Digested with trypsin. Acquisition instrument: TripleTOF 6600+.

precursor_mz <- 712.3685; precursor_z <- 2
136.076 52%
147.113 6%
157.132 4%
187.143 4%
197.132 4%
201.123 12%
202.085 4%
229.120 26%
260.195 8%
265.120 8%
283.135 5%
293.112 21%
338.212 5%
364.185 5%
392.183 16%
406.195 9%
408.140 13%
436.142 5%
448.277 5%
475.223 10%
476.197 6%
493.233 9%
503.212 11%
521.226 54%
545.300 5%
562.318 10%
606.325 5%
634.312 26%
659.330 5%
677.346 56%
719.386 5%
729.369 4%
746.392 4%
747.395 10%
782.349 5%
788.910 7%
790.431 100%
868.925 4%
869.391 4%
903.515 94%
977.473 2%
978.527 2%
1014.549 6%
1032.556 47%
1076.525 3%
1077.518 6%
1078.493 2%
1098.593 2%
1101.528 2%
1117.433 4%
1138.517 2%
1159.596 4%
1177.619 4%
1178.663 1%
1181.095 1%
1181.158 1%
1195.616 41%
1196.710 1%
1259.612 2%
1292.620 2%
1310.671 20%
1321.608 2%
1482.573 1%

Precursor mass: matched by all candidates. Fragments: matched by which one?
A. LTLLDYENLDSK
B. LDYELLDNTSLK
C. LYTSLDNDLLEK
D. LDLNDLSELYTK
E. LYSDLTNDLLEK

Answer: B

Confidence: 99%
Matched peaks: imm. Y = 136.076, y1 = 147.113, a2 = 201.123, b2 = 229.120, y2 = 260.195, YE-CO internal = 265.120, YE internal = 293.112, a3 = 364.185, b3 = 392.183, YEL internal = 406.195, DYE internal = 408.140, y4 = 448.277, a4 = 493.233, b4-H2O = 503.212, b4 = 521.226, y5-NH3 = 545.300, y5 = 562.318, b5 = 634.312, y6-H2O = 659.330, y6 = 677.346, b6 = 747.395, y7 = 790.431, y8 = 903.515, y9-H2O = 1014.549, y9 = 1032.556, b9 = 1077.518, y10-H2O = 1177.619, y10 = 1195.616, b11-H2O = 1259.612, y11-H2O = 1292.620, y11 = 1310.671